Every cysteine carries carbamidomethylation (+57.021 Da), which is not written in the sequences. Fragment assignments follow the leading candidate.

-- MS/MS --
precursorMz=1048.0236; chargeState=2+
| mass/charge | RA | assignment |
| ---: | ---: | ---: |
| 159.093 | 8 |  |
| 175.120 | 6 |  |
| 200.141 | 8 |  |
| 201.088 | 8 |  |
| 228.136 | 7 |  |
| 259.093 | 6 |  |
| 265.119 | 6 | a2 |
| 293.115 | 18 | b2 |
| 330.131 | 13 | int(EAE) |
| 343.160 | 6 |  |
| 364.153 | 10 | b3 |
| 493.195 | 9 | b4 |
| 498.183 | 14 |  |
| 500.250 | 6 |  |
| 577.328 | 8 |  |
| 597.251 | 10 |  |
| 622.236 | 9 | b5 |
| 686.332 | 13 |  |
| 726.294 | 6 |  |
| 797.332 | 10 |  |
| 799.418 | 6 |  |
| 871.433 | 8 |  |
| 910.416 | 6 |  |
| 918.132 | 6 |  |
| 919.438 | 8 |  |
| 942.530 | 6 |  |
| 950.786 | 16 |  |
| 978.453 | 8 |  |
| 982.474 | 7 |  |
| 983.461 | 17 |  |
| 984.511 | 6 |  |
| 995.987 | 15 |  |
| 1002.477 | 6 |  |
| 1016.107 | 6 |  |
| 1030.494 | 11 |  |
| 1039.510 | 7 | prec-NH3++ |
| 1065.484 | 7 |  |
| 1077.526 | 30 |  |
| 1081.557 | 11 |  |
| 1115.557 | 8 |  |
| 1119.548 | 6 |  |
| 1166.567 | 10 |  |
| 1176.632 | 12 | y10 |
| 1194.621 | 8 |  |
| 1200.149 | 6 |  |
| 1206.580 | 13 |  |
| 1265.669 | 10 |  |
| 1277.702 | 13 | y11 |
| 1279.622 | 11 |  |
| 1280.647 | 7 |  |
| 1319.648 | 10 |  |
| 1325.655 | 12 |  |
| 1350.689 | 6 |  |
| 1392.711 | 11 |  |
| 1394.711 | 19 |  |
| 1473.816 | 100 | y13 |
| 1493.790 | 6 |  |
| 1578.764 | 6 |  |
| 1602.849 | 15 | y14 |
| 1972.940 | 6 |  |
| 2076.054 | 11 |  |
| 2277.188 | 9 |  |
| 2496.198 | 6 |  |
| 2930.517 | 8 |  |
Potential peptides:
1. YEAEEPVTEAEMLMIVIK	0.90
Theoretical neutral mass: 2094.0265 Da; Precursor mass error: +2.9 ppm; Cleavages seen: 6 of 17; Observed mass: 2094.033 Da

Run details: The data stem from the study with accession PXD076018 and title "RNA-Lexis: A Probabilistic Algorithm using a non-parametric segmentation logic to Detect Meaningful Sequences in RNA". Organism: Homo sapiens. Proteins were digested with trypsin. The measurements were made on Orbitrap Exploris 480. Where isotope peaks gave a fragment's charge, it was converted to its singly charged m/z.